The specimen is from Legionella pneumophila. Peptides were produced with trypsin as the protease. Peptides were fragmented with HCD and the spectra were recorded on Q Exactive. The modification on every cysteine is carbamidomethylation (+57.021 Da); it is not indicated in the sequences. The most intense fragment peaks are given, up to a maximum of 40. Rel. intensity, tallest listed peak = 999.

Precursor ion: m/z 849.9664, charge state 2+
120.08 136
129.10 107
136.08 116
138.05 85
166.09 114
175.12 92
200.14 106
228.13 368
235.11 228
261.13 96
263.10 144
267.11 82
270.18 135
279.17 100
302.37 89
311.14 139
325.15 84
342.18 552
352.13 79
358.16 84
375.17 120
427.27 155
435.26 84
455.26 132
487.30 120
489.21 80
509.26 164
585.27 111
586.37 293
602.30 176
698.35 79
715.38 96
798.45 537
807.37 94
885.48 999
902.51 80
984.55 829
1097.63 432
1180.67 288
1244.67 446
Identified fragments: {"y1 +R": 175.12, "y5": 487.30, "y6 +V": 586.37, "y8 +PD": 798.45, "y9 +S": 885.48, "y10 +V": 984.55, "y11 +I": 1097.63, "y12 +M(ox)": 1244.67, "b2 +LN": 228.13, "b3 +N": 342.18, "b4 +I": 455.26, "b5 +M(ox)": 602.30, "b6 +I": 715.38, "y12-64": 1180.67, "b3-17": 325.15, "b5-17": 585.27, "b6-17": 698.35, "a2": 200.14, "a4": 427.27, "int(IM(ox))": 261.13, "int(NIM(ox))": 375.17, "int(NNIM(ox))": 489.21}
Rank 1: LNNIM(ox)IVSPDVGGVVR - secure, 99%
Modified residues: oxidation on M5 | Calculated monoisotopic mass: 1697.9134 Da | Matched intensity: 75% | Bond coverage: 10 of 15 | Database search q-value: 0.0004 | Measured neutral mass: 1697.918 Da